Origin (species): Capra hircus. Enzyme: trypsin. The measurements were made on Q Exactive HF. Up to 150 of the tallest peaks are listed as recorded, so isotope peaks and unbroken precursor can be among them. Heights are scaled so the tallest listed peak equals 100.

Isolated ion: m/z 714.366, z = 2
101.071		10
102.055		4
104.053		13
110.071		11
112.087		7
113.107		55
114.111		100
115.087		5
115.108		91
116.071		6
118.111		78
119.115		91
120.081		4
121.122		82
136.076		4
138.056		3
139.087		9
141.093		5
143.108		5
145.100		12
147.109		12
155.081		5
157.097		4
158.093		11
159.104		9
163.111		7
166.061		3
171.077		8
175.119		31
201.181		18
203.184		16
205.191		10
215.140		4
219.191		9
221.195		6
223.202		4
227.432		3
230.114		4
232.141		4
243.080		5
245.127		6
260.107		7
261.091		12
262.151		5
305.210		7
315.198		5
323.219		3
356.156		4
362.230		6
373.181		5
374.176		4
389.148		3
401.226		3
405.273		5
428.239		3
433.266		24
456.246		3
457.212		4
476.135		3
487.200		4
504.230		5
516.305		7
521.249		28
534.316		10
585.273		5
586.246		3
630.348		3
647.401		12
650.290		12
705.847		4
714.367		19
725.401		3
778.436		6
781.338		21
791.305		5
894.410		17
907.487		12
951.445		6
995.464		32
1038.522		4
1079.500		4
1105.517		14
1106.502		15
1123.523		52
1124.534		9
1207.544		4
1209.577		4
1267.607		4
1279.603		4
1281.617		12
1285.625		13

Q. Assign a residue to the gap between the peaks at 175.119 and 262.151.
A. The peaks are 87.032 apart, matching serine (S) with residue mass 87.032.

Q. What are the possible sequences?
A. (+304.21)-QTLMEMQSR (prob. 0.99)

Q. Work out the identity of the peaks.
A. 175.119 is y1, 262.151 is y2, 521.249 is y4, 650.290 is y5, 781.338 is y6, 894.410 is y7, 995.464 is y8, 433.266 is b1, 534.316 is b2, 647.401 is b3, 778.436 is b4, 907.487 is b5, 1038.522 is b6, 158.093 is y1-NH3, 245.127 is y2-NH3, 373.181 is y3-NH3, 504.230 is y4-NH3, 516.305 is b2-H2O, 405.273 is a1, 705.847 is precursor-NH3++, 714.367 is precursor++, 374.176 is LME internal, 389.148 is EMQ internal, 101.071 is imm. Q, 102.055 is imm. E, 104.053 is imm. M, 112.087 is imm. R-NH3, 305.210 is whole tag, 113.107 is tag reporter, 114.111 is tag reporter, 115.108 is tag reporter, 118.111 is tag reporter, 119.115 is tag reporter, 121.122 is tag reporter

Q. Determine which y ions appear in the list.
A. y1, y2, y4, y5, y6, y7 and y8.

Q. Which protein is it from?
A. Optineurin (OPTN, A0A452F2F0), residues 507 to 515 (not unique: other genes encoding it, 1).